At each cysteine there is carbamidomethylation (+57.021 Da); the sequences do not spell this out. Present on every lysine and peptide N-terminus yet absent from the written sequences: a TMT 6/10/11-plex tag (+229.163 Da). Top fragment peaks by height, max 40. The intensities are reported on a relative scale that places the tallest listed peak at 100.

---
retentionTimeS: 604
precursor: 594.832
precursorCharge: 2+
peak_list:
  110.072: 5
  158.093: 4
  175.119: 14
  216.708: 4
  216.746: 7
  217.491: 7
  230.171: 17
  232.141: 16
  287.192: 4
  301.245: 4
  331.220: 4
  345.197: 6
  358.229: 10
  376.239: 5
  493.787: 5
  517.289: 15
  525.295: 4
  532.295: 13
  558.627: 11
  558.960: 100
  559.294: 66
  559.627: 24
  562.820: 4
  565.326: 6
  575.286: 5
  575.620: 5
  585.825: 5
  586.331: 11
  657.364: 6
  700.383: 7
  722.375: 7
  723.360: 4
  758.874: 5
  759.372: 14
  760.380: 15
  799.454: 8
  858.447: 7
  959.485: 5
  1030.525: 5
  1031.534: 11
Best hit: TSNPAVQSR (fairly confident)
Mods: only the fixed ones; Molecular formula: C46[13C]4H86N15[15N]O17; Share of listed intensity explained: 18%; Bond coverage: 5 of 8; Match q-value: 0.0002; Taxon: Rattus norvegicus; Neutral mass: 1187.649 Da
Annotated peaks: 230.171 tag ion; 175.119 y1; 532.295 b3; 799.454 b6; 858.447 y8; 700.383 b5; 657.364 y6; 585.825 p-H2O++; 331.220 b1; 158.093 y1-NH3

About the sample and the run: The sample comes from Rattus norvegicus. The protease here was trypsin. Instrument and fragmentation method: Q Exactive HF, HCD.